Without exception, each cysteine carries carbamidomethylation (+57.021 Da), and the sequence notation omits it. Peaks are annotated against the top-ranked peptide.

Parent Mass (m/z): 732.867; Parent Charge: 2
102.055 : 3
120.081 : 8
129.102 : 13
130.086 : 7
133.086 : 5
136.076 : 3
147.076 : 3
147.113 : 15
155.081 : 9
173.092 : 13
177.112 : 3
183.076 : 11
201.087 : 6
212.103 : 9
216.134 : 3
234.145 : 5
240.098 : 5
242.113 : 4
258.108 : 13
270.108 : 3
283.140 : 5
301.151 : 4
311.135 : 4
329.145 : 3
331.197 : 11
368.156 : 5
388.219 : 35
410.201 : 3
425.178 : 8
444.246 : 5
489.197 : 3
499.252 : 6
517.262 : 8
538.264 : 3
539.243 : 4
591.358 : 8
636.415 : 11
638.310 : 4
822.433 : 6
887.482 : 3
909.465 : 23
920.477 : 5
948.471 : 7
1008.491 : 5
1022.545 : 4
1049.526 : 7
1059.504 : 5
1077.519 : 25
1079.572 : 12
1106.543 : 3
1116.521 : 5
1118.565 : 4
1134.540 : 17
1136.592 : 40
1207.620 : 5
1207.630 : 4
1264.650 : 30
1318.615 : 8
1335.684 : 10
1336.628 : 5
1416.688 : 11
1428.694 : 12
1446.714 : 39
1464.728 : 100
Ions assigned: {"1464.728": "prec", "1136.592": "y12", "388.219": "y4", "1264.650": "y14", "1077.519": "b12", "909.465": "y9", "1134.540": "b13", "147.113": "y1", "173.092": "a2", "129.102": "y1-H2O", "258.108": "b3", "1079.572": "y11", "183.076": "b2-H2O", "331.197": "y3", "1335.684": "y15", "155.081": "int(GP)", "425.178": "b6-H2O", "1318.615": "b15", "130.086": "y1-NH3", "1049.526": "a12", "201.087": "b2", "822.433": "y8", "1116.521": "b13-H2O", "1059.504": "b12-H2O", "240.098": "b3-H2O", "234.145": "y2", "368.156": "b5-H2O", "638.310": "y6", "539.243": "y5", "311.135": "b4-H2O", "301.151": "a4", "242.113": "int(GPS)", "1207.630": "y13", "1022.545": "y10", "102.055": "a1", "1106.543": "a13", "216.134": "y2-H2O", "329.145": "b4", "538.264": "b7-H2O"}
Best match: EAGAGGLSIAVEGPSK, carrying a sodium ion in place of a proton (+21.982 Da) at an undetermined site, fairly high, 90%

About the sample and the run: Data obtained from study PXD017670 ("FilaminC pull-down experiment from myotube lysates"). The study's record names Homo sapiens and Mus musculus. C2 myotube lysate incubated with Ni-NTA beads carrying His-tagged FLNc d1-3 or d18-21; elution in Laemmli buffer, SDS-PAGE, one band per lane, in-gel tryptic digest; nano-LC (µPAC C18, 1 h gradient) on Q Exactive Plus, HCD. The sample: strain: C2 myotubes; material: myotube lysate pull-down eluate (gel band). Protease used: trypsin. These are deconvoluted peaks, so an ion of higher charge, the precursor included, can appear at its 1+ m/z.